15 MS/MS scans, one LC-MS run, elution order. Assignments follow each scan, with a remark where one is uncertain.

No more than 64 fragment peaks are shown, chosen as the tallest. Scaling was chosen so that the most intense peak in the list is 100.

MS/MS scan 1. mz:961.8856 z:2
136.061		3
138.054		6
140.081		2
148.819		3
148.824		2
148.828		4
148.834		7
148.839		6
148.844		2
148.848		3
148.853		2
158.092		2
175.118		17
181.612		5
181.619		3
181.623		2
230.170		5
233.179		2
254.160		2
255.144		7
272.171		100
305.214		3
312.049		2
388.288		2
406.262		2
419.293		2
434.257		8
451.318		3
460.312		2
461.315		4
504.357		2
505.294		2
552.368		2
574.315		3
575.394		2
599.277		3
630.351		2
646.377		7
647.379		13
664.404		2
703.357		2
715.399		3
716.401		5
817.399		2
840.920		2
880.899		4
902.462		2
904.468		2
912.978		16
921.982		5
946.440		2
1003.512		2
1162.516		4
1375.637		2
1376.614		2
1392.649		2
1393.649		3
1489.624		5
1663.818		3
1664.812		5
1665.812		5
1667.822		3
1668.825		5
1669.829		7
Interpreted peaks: 272.171 is y2, 175.118 is y1, 434.257 is b1, 255.144 is y2-NH3, 1162.516 is b8-H3PO4, 305.214 is tag ion, 599.277 is y5-CH4SO, 574.315 is b3-H3PO4, 703.357 is b4-H3PO4, 254.160 is y2-H2O, 505.294 is b2, 946.440 is b6-H3PO4, 158.092 is y1-NH3, 406.262 is a1, 817.399 is b5-H3PO4
Candidate peptides:
1. [TMTpro]-EAS[Phospho]ENETDM[Oxidation]EDPR	98%
Modifications: a TMTpro tag on the N-terminus, phosphorylation on S3 and oxidation on M9
Intensity explained: 47%
Species: Homo sapiens
Measured neutral mass: 1921.757 Da

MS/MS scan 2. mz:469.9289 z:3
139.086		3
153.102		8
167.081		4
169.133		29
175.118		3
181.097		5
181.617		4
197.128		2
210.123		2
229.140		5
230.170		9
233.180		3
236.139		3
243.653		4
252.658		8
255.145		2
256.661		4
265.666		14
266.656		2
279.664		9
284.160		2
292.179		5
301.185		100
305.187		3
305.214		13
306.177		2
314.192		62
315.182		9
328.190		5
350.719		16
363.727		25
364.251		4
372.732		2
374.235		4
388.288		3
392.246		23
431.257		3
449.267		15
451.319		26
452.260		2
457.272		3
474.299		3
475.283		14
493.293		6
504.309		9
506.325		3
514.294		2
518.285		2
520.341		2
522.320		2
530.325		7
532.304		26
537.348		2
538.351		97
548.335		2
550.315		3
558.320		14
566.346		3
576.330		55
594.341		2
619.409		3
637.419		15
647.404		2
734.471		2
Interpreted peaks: 538.351 is y2, 576.330 is b3-H3PO4, 451.319 is y1, 392.246 is b1, 637.419 is y3, 475.283 is b2-H2O, 305.214 is tag ion, 493.293 is b2, 364.251 is a1, 619.409 is y3-H2O, 734.471 is y4, 520.341 is y2-H2O, 284.160 is internal PVS
Candidate peptides:
1. [TMTpro]-STT[Phospho]PVSK[TMTpro]	98%
Modifications: a TMTpro tag on the N-terminus, phosphorylation on T3 and a TMTpro tag on K7
Intensity explained: 36%
Measured neutral mass: 1406.765 Da

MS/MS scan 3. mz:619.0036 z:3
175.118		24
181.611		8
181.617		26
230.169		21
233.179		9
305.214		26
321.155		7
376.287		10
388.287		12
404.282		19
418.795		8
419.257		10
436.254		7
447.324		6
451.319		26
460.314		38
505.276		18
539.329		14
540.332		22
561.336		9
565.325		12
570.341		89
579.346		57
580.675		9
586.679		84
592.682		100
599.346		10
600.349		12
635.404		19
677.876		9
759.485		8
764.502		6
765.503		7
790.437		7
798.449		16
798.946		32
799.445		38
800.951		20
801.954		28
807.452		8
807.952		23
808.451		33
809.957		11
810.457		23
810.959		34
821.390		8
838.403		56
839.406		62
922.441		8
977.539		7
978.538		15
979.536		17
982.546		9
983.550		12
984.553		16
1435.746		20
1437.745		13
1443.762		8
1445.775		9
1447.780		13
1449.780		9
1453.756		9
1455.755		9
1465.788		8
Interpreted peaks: 838.403 is y7, 460.314 is b3-H3PO4 2+, 305.214 is tag ion, 175.118 is y1, 404.282 is b1, 599.346 is b5-H2O 2+, 376.287 is a1, 821.390 is y7-NH3, 418.795 is b2 2+, 321.155 is y2-NH3
Candidate peptides:
1. [TMTpro]-VK[TMTpro]T[Phospho]PTSQSYR	90%
Modifications: a TMTpro tag on the N-terminus, a TMTpro tag on K2 and phosphorylation on T3
Intensity explained: 16%
Species: Homo sapiens
Measured neutral mass: 1853.989 Da

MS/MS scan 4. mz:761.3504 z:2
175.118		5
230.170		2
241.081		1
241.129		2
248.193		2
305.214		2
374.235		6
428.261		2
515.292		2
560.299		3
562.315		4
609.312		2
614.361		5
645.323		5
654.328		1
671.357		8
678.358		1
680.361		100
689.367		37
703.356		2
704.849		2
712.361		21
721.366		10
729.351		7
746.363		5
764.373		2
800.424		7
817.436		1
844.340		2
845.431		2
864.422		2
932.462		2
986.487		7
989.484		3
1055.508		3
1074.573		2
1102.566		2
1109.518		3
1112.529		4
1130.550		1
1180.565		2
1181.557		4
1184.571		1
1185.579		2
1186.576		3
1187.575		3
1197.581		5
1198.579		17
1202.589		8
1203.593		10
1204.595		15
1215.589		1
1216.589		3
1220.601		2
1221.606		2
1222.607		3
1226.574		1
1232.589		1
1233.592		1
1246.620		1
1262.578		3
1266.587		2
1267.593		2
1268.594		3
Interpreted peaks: 712.361 is precursor-H3PO4 2+, 800.424 is y8-CH4SO, 729.351 is precursor-CH4SO 2+, 986.487 is y10-CH4SO, 175.118 is y1, 746.363 is b5-H3PO4, 614.361 is y6-CH4SO, 989.484 is b8-H3PO4, 560.299 is b3-H3PO4, 845.431 is b6-H3PO4, 515.292 is y5-CH4SO, 1102.566 is b9-H3PO4, 305.214 is tag ion, 428.261 is y4-CH4SO, 932.462 is b7-H3PO4, 864.422 is y8, 844.340 is b5, 678.358 is y6
Candidate peptides:
1. [TMTpro]-S[Phospho]GEGEVSGLM[Oxidation]R	90%
Modifications: a TMTpro tag on the N-terminus, phosphorylation on S1 and oxidation on M10
Intensity explained: 21%
Species: Homo sapiens
Measured neutral mass: 1520.686 Da

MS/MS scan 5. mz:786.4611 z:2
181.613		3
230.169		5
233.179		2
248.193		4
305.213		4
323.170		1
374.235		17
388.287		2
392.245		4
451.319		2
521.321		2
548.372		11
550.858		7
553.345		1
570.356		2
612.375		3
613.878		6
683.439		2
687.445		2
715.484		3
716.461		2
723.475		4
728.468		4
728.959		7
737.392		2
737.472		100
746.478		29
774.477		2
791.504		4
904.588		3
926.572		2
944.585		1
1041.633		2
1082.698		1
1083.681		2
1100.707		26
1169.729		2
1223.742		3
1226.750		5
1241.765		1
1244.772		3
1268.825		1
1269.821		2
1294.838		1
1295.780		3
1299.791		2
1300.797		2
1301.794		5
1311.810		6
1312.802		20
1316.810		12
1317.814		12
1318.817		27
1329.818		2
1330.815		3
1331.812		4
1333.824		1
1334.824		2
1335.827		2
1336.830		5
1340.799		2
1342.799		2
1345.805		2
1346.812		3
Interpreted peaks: 737.472 is precursor-H3PO4 2+, 1100.707 is y7, 550.858 is y7 2+, 305.213 is tag ion, 904.588 is y5, 570.356 is b3-H3PO4, 1083.681 is y7-NH3, 1082.698 is y7-H2O
Candidate peptides:
1. [TMTpro]-S[Phospho]PVK[TMTpro]TVPR	90%
Modifications: a TMTpro tag on the N-terminus, phosphorylation on S1 and a TMTpro tag on K4
Intensity explained: 36%
Species: Homo sapiens
Measured neutral mass: 1570.908 Da

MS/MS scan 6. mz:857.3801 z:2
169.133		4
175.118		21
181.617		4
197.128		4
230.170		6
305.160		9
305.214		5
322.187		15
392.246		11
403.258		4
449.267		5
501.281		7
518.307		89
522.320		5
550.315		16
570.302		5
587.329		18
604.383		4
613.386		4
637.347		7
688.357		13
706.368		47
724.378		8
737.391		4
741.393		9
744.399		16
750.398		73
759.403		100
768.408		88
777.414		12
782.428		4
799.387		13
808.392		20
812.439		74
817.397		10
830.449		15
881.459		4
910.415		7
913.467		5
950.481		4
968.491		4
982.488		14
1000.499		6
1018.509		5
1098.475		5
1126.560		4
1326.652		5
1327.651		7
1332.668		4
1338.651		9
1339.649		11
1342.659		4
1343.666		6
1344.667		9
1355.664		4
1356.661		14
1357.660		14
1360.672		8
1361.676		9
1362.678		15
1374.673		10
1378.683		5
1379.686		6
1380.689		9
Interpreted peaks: 518.307 is y4, 812.439 is y7-H3PO4, 706.368 is b5-H3PO4, 175.118 is y1, 808.392 is precursor-H3PO4 2+, 587.329 is y5-H3PO4, 550.315 is b3, 322.187 is y2, 392.246 is b1, 305.160 is y2-NH3, 637.347 is b4, 910.415 is y7, 501.281 is y4-NH3, 1098.475 is b8-H3PO4, 305.214 is tag ion, 522.320 is a3, 449.267 is b2
Candidate peptides:
1. [TMTpro]-SGTSS[Phospho]PQS[Phospho]PVFR	99%
Modifications: a TMTpro tag on the N-terminus, phosphorylation on S5 and phosphorylation on S8
Intensity explained: 38%
Species: Homo sapiens
Measured neutral mass: 1712.746 Da

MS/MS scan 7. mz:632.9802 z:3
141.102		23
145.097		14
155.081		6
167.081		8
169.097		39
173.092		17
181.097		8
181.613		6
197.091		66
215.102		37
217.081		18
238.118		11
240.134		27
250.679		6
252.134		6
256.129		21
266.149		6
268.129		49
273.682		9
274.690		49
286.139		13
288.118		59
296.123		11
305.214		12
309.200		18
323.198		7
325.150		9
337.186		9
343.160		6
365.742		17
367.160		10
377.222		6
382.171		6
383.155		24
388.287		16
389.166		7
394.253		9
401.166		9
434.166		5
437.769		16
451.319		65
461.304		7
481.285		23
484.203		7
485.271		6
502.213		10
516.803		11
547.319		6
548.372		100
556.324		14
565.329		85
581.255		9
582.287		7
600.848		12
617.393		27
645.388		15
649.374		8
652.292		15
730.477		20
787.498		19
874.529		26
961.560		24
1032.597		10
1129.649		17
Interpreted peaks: 548.372 is y2, 565.329 is y9-H3PO4 2+, 197.091 is b2-H2O, 451.319 is y1, 288.118 is internal TAD, 268.129 is b3-H2O, 274.690 is y2 2+, 169.097 is internal PA, 215.102 is b2, 240.134 is internal APA, 617.393 is y3-H3PO4, 874.529 is y6-H3PO4, 961.560 is y7-H3PO4, 383.155 is b4-H2O, 141.102 is internal PA-CO, 481.285 is y7-H3PO4 2+, 256.129 is internal PAS, 730.477 is y4-H3PO4, 787.498 is y5-H3PO4, 217.081 is internal DT, 309.200 is y3-H3PO4 2+, 173.092 is internal TA, 365.742 is y4-H3PO4 2+, 1129.649 is y9-H3PO4, 437.769 is y6-H3PO4 2+, 652.292 is b7-H2O, 145.097 is internal TA-CO, 286.139 is b3, 305.214 is tag ion, 600.848 is y10-H3PO4 2+, 516.803 is y8-H3PO4 2+, 238.118 is internal PAS-H2O, 1032.597 is y8-H3PO4, 502.213 is b5, 337.186 is internal PAPA, 394.253 is y5-H3PO4 2+, 581.255 is b6-H2O, 401.166 is b4, 649.374 is y11-H3PO4 2+, 484.203 is b5-H2O, 389.166 is internal TADT, 155.081 is internal TA-H2O, 343.160 is internal PASS, 266.149 is internal PAP
Candidate peptides:
1. [Acetyl]-ATADTPAPASSGLS[Phospho]PK[TMTpro]	99%
Modifications: acetylation on the N-terminus, phosphorylation on S14 and a TMTpro tag on K16
Intensity explained: 86%
Species: Homo sapiens
Measured neutral mass: 1895.919 Da

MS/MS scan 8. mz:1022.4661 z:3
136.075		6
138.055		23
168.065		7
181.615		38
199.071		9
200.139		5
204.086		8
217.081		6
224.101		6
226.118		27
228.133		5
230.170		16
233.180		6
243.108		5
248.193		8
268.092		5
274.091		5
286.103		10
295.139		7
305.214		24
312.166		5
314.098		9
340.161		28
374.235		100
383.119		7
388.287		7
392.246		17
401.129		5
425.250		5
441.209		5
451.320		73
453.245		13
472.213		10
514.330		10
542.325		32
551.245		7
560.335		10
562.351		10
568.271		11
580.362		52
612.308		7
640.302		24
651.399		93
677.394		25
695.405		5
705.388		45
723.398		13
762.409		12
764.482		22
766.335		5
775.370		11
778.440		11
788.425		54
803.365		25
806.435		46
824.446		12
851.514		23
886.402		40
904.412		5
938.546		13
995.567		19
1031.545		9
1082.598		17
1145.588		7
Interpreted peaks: 374.235 is y4-NH3 2+, 651.399 is y3, 451.320 is y1, 580.362 is y2, 806.435 is b5-H3PO4, 705.388 is b4-H3PO4, 886.402 is b5-H2O, 542.325 is b3-H3PO4, 340.161 is internal PQN, 226.118 is internal PQ, 803.365 is b4, 640.302 is b3, 305.214 is tag ion, 851.514 is y5, 764.482 is y4, 995.567 is y7, 1082.598 is y8, 938.546 is y6, 453.245 is internal PQNL, 775.370 is a4, 568.271 is internal PQNLD, 472.213 is b1, 562.351 is y2-H2O, 199.071 is internal ES-H2O, 1031.545 is b7-H3PO4, 1145.588 is b8-H3PO4, 612.308 is a3, 136.075 is immonium Y, 217.081 is internal ES, 228.133 is internal NL, 243.108 is internal QN, 200.139 is internal NL-CO, 441.209 is internal TPQN, 904.412 is b5
Candidate peptides:
1. [TMTpro]-S[Phospho]PAYTPQNLDS[Phospho]ESESGSSIAEK[TMTpro]	55%
2. [TMTpro]-S[Phospho]PAYTPQNLDSES[Phospho]ESGSSIAEK[TMTpro]	40%
Too few site-determining ions to place the modification firmly.
Species: Homo sapiens
Measured neutral mass: 3064.376 Da

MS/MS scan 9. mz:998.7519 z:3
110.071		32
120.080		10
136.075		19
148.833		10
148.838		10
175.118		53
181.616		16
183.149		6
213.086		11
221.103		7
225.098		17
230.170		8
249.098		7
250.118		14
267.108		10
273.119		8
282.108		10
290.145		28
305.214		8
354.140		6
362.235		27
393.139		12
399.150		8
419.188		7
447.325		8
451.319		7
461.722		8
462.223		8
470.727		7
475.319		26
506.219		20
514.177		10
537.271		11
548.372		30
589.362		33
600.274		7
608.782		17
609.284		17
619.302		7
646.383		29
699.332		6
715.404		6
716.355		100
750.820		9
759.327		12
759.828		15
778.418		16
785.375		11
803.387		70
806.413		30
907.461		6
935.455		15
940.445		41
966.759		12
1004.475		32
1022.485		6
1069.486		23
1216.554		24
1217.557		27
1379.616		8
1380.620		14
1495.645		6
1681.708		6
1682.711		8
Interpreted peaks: 716.355 is y6, 803.387 is y7, 175.118 is y1, 940.445 is y8, 589.362 is b3, 1004.475 is b7-H3PO4, 110.071 is immonium H, 806.413 is b5, 646.383 is b4, 290.145 is y2, 362.235 is b1, 1217.557 is y10 isotope, 475.319 is b2, 1216.554 is y10, 1069.486 is y9, 506.219 is y4, 136.075 is immonium Y, 609.284 is y10 2+ isotope, 608.782 is y10 2+, 225.098 is internal HS, 778.418 is a5, 935.455 is b6, 785.375 is y7-H2O, 213.086 is internal PD, 120.080 is immonium F, 267.108 is internal EH, 514.177 is internal PDADD, 399.150 is internal PDAD, 462.223 is y8-H2O 2+ isotope, 461.722 is y8-H2O 2+, 447.325 is a2, 273.119 is y2-NH3, 1379.616 is y11, 305.214 is tag ion, 470.727 is y8 2+, 249.098 is internal EH-H2O, 419.188 is y3, 600.274 is y10-NH3 2+, 619.302 is y5, 907.461 is a6, 699.332 is y6-NH3, 354.140 is internal EHS
Candidate peptides:
1. [TMTpro]-GLNGC[Carbamidomethyl]ES[Phospho]PDADDYFEHSPLSEDR	99%
Modifications: a TMTpro tag on the N-terminus, carbamidomethylation on C5 and phosphorylation on S7
Intensity explained: 79%
Species: Homo sapiens
Measured neutral mass: 2993.234 Da

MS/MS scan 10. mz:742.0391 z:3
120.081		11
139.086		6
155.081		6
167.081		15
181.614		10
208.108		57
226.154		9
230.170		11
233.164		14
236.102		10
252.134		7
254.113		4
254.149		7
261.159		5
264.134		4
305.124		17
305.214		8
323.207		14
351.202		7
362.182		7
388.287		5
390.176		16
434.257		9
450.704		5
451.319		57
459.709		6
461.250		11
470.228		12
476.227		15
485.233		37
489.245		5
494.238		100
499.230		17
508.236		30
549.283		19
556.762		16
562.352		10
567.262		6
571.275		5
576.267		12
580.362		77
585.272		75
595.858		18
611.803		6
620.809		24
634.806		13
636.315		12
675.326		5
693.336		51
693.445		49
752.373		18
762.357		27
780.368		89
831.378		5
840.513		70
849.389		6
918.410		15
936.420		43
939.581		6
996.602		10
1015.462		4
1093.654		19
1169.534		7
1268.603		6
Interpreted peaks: 780.368 is b5, 580.362 is y2, 840.513 is y4, 451.319 is y1, 693.336 is b4, 693.445 is y3, 936.420 is b7-H3PO4, 762.357 is b5-H2O, 549.283 is b2, 1093.654 is y7, 595.858 is y8 2+, 752.373 is a5, 233.164 is internal FL-CO, 636.315 is b3, 120.081 is immonium F, 996.602 is y6, 562.352 is y2-H2O, 434.257 is b1, 305.214 is tag ion, 252.134 is internal PPG, 351.202 is internal PPGV, 254.149 is internal PGV, 155.081 is internal PG, 849.389 is b6-H2O, 939.581 is y5, 261.159 is internal FL, 675.326 is b4-H2O
Candidate peptides:
1. [TMTpro]-EDSGSSS[Phospho]PPGVFLEK[TMTpro]	85%
2. [TMTpro]-EDSGSS[Phospho]SPPGVFLEK[TMTpro]	15%
Too few site-determining ions to place the modification firmly.
Modifications: a TMTpro tag on the N-terminus, phosphorylation on S7 and a TMTpro tag on K15
Intensity explained: 52%
Species: Homo sapiens
Measured neutral mass: 2223.095 Da

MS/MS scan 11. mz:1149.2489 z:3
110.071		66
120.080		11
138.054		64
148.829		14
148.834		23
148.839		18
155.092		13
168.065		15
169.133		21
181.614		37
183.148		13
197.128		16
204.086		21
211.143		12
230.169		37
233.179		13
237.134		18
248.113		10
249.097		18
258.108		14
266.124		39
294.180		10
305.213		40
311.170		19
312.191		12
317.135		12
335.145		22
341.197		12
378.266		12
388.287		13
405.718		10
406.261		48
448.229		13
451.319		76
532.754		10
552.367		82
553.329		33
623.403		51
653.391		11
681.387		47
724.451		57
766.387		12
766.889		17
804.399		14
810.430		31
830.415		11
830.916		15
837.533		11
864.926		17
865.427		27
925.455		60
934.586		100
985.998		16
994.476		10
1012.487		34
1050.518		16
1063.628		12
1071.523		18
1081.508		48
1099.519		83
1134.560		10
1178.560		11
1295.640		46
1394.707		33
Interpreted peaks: 934.586 is y6, 1099.519 is b7, 552.367 is y2, 451.319 is y1, 110.071 is immonium H, 925.455 is b5, 724.451 is y4, 623.403 is y3, 406.261 is b1, 1081.508 is b7-H2O, 681.387 is b3, 1295.640 is b9, 305.213 is tag ion, 266.124 is internal HQ, 1012.487 is b6, 553.329 is b2, 1394.707 is b10, 810.430 is b4, 865.427 is b13-H3PO4 2+ isotope, 169.133 is internal PV-CO, 1071.523 is a7, 237.134 is internal VH, 864.926 is b13-H3PO4 2+, 766.889 is b11 2+ isotope, 197.128 is internal PV, 830.916 is b12 2+ isotope, 258.108 is internal QE, 183.148 is internal PL-CO, 1063.628 is y7, 211.143 is internal PL, 312.191 is internal PLT, 766.387 is b11 2+, 378.266 is a1, 837.533 is y5, 1178.560 is b8-H2O, 120.080 is immonium F, 830.415 is b12 2+, 653.391 is a3, 294.180 is internal PLT-H2O, 994.476 is b6-H2O
Candidate peptides:
1. [TMTpro]-TFQEDSSPVVHQS[Phospho]LQEVSEPLTATK[TMTpro]	80%
2. [TMTpro]-TFQEDSSPVVHQSLQEVS[Phospho]EPLTATK[TMTpro]	15%
Too few site-determining ions to place the modification firmly.
Species: Homo sapiens
Measured neutral mass: 3444.725 Da

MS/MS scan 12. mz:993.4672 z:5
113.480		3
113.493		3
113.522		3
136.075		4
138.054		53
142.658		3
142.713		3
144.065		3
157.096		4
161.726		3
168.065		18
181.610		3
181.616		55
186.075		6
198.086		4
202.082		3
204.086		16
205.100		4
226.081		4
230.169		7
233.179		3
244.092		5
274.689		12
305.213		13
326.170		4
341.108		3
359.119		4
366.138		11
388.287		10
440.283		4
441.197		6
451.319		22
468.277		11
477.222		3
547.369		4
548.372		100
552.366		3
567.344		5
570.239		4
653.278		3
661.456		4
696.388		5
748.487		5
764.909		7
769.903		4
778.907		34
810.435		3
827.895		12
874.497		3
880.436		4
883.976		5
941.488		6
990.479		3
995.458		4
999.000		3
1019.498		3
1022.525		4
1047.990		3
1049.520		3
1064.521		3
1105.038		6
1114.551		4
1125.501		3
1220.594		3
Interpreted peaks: 548.372 is y2, 778.907 is b8-H3PO4 2+, 451.319 is y1, 305.213 is tag ion, 827.895 is b8 2+, 274.689 is y2 2+, 468.277 is b1, 441.197 is internal PLDD, 941.488 is b11-H3PO4 2+, 244.092 is internal NE, 567.344 is b2, 696.388 is b3, 883.976 is b10-H3PO4 2+, 748.487 is y4, 440.283 is a1, 226.081 is internal NE-H2O, 359.119 is internal NED, 995.458 is b6-H3PO4, 880.436 is b5-H3PO4, 136.075 is immonium Y, 326.170 is internal PLD, 570.239 is internal PLDDE, 661.456 is y3, 990.479 is b11 2+, 999.000 is b12-H3PO4 2+, 341.108 is internal NED-H2O, 202.082 is internal SN, 1220.594 is b16-H3PO4 2+, 1047.990 is b12 2+
Candidate peptides:
1. [TMTpro]-YVES[Phospho]DDEK[TMTpro]PLDDETVNEDASNENSENDITMQSLPK[TMTpro]	90%
Modifications: a TMTpro tag on the N-terminus, phosphorylation on S4, a TMTpro tag on K8 and a TMTpro tag on K35
Intensity explained: 52%
Species: Homo sapiens
Measured neutral mass: 4962.300 Da

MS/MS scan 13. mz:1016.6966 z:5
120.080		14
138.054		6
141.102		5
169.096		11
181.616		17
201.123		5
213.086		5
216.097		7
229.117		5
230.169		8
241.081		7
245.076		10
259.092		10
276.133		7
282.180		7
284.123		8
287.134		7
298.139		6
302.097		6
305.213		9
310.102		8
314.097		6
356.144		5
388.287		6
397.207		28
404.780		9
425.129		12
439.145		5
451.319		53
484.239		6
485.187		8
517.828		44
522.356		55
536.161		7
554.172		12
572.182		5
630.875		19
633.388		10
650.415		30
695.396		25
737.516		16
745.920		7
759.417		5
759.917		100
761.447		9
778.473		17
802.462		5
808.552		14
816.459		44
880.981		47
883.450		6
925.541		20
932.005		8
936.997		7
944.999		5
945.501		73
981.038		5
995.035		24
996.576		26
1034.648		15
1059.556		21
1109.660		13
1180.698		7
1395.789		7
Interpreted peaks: 759.917 is b8 2+, 945.501 is b11 2+, 522.356 is y2, 451.319 is y1, 880.981 is b10 2+, 517.828 is b4 2+, 816.459 is b9 2+, 650.415 is y3, 397.207 is internal DPAL, 996.576 is y6, 695.396 is b7 2+, 995.035 is b12 2+, 1059.556 is b13 2+, 925.541 is y5, 630.875 is b6 2+, 778.473 is y4, 737.516 is b1, 1034.648 is b4, 808.552 is b2, 120.080 is immonium F, 1109.660 is y7, 169.096 is internal AP, 633.388 is y3-NH3, 259.092 is internal EE, 245.076 is internal ED, 761.447 is y4-NH3, 305.213 is tag ion, 404.780 is b2 2+, 284.123 is internal DPA, 485.187 is internal EPEE, 287.134 is internal SQA, 216.097 is internal SQ, 241.081 is internal EE-H2O, 276.133 is internal FQ, 1180.698 is y8, 936.997 is b11-NH3 2+, 1395.789 is y10, 282.180 is internal PAL, 302.097 is internal DEG, 484.239 is internal PALDS, 298.139 is internal APE, 229.117 is internal EV, 356.144 is internal EPE, 141.102 is internal AP-CO, 201.123 is internal SL, 213.086 is internal DP
Candidate peptides:
1. [TMTpro]-K[TMTpro]APEPEEEIEEVEES[Phospho]EDEGEDPALDSLSQAIAFQQAK[TMTpro]	55%
2. [TMTpro]-K[TMTpro]APEPEEEIEEVEESEDEGEDPALDS[Phospho]LSQAIAFQQAK[TMTpro]	40%
Too few site-determining ions to place the modification firmly.
Species: Homo sapiens
Measured neutral mass: 5078.447 Da

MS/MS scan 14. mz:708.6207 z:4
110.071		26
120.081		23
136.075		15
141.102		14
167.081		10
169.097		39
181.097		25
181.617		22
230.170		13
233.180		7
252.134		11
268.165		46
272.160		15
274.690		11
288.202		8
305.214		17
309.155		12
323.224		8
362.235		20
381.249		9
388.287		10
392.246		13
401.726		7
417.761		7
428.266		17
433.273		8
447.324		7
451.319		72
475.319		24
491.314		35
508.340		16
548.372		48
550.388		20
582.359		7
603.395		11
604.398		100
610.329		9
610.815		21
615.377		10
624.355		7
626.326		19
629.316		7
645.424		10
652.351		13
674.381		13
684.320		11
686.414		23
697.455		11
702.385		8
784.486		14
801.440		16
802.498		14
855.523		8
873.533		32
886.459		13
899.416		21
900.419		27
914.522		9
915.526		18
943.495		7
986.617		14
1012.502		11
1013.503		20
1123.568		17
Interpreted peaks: 604.398 is b3, 451.319 is y1, 548.372 is y2, 268.165 is internal PAV, 491.314 is b2, 873.533 is b6, 610.815 is y20 4+, 305.214 is tag ion, 986.617 is b7, 784.486 is b5-H2O, 802.498 is b5, 392.246 is b1, 684.320 is y10-H3PO4 2+, 274.690 is y2 2+, 381.249 is internal IPAV, 855.523 is b6-H2O
Candidate peptides:
1. [TMTpro]-SVLPTAIPAVLPAAS[Phospho]PC[Carbamidomethyl]SS[Phospho]PK[TMTpro]	50%
2. [TMTpro]-SVLPTAIPAVLPAASPC[Carbamidomethyl]S[Phospho]S[Phospho]PK[TMTpro]	25%
3. [TMTpro]-SVLPTAIPAVLPAAS[Phospho]PC[Carbamidomethyl]S[Phospho]SPK[TMTpro]	15%
Too few site-determining ions to place the modification firmly.
Species: Homo sapiens
Measured neutral mass: 2830.454 Da

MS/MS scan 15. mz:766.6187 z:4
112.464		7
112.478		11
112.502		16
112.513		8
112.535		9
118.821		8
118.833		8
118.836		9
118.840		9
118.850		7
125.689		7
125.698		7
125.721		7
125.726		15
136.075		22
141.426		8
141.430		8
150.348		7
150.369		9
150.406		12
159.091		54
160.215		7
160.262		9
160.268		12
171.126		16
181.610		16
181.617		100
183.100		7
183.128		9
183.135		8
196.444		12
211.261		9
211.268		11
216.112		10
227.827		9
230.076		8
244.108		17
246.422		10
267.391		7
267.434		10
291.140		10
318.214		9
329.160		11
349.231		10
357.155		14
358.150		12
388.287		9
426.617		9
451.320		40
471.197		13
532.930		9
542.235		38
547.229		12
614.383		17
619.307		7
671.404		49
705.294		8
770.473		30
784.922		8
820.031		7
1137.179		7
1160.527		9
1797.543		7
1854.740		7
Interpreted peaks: 159.091 is immonium W, 671.404 is y3, 451.320 is y1, 542.235 is b5, 770.473 is y4, 136.075 is immonium Y, 614.383 is y2, 357.155 is b3, 471.197 is b4, 358.150 is internal GWN, 329.160 is a3, 1160.527 is b10, 705.294 is b6
Candidate peptides:
1. [Acetyl]-AGWNAYIDNLMADGTC[Carbamidomethyl]QDAAIVGYK[TMTpro]	90%
Modifications: acetylation on the N-terminus, carbamidomethylation on C16 and a TMTpro tag on K25
Intensity explained: 36%
Species: Homo sapiens
Measured neutral mass: 3062.446 Da

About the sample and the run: Organism(s): Homo sapiens. Urea lysis, reduction/alkylation, LysC/trypsin digestion, TMT16 labelling, pooling, Fe-NTA phosphopeptide enrichment, StageTip desalting; hrMS2 on Orbitrap Eclipse (flow-through fractionated by basic reverse phase for RTS-SPS-MS3). Sample details: strain: RPE1; material: cells; tmt mix: wild type and Cdh1 mutant, barasertib and untreated. Proteolysis: trypsin. MS instrument: Orbitrap Eclipse | fragmentation: HCD.